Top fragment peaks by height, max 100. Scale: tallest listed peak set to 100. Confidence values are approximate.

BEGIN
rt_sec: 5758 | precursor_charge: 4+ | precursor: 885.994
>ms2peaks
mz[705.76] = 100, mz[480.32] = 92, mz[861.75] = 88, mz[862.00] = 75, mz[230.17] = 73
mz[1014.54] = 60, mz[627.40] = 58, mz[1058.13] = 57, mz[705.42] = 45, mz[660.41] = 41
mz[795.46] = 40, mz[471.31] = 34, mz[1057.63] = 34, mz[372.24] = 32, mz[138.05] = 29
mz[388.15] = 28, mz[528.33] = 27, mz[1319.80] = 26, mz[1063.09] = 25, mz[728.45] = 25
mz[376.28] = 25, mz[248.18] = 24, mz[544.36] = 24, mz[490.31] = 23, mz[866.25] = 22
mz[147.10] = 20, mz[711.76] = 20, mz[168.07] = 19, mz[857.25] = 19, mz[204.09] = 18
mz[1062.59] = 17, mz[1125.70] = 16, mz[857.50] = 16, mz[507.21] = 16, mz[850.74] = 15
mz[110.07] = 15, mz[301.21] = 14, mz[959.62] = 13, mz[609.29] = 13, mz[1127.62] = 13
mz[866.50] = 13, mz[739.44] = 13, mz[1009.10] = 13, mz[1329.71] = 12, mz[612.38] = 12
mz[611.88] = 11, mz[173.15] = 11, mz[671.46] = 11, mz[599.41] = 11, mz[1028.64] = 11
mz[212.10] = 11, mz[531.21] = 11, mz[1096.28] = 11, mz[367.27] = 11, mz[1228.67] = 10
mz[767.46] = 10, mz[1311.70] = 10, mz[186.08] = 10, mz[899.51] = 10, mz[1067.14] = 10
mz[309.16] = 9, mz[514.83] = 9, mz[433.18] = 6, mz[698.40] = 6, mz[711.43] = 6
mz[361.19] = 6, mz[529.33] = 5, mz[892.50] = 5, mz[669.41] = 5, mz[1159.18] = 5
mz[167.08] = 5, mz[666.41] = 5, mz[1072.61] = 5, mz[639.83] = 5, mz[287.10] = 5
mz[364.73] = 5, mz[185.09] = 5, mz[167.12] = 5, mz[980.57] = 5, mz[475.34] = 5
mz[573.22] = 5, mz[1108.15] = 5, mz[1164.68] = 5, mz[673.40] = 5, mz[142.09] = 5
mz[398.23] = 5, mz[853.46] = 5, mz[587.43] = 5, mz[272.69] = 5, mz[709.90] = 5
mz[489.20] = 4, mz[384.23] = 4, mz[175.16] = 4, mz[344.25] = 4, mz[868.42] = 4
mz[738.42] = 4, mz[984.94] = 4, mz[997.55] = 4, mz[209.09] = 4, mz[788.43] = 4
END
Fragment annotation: 376.28 (y1 +K[TMT6plex]), 367.27 (y2²⁺ +K[TMT6plex]), 959.62 (y4 +PE), 480.32 (y4²⁺), 301.21 (b1 +[TMT6plex]-A), 372.24 (b2 +A), 471.31 (b3 +V), 528.33 (b4 +G), 627.40 (b5 +V), 728.45 (b6 +T), 899.51 (b8 +GN), 1014.54 (b9 +D), 1127.62 (b10 +I), 1228.67 (b11 +T), 1329.71 (b12 +T), 1062.59 (b17²⁺), 1028.64 (y5-H3PO4), 514.83 (y5-H3PO4²⁺), 1125.70 (y6-H3PO4), 611.88 (y7-H3PO4²⁺), 1319.80 (y8-H3PO4), 660.41 (y8-H3PO4²⁺), 1009.10 (y12-H3PO4²⁺), 1057.63 (y13-H3PO4²⁺), 1108.15 (y14-H3PO4²⁺), 767.46 (b7-H2O), 1311.70 (b12-H2O), 344.25 (a2), 599.41 (a5), 287.10 (internal GND), 309.16 (internal PPN), 388.15 (internal TGND), 666.41 (internal PPNK[TMT6plex]), 698.40 (internal PNK[TMT6plex]E), 795.46 (internal PPNK[TMT6plex]E), 892.50 (internal PPNK[TMT6plex]EP), 230.17 (tag ion), 612.38 (y7-H3PO4²⁺ iso1), 1058.13 (y13-H3PO4²⁺ iso1), 1063.09 (b17²⁺ iso1)
What it could be:
1. [TMT6plex]-AAVGVTGNDITTPPNK[TMT6plex]EPPPS[Phospho]PEK[TMT6plex]K[TMT6plex] (high, 99%)
Modifications: a TMT 6/10/11-plex tag on the N-terminus, a TMT 6/10/11-plex tag on K16, phosphorylation on S21, a TMT 6/10/11-plex tag on K24 and a TMT 6/10/11-plex tag on K25; Molecular formula: C143[13C]16H263N34[15N]4O49P; Explained intensity: 52%; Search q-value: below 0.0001; Protein: Microtubule-associated protein 4 (Map4, P27546); Protein's organism: Mus musculus; Stretches of unproven order: G7-N8, P13-E17, P18-S21, P22-E23

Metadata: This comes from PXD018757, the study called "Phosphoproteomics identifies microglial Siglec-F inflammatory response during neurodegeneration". organism=Mus musculus. Conditions of this sample: method: TMT labelled, phosphopeptide enrichment, LC-MS/MS. Digestion: trypsin. Peptides were fragmented with HCD.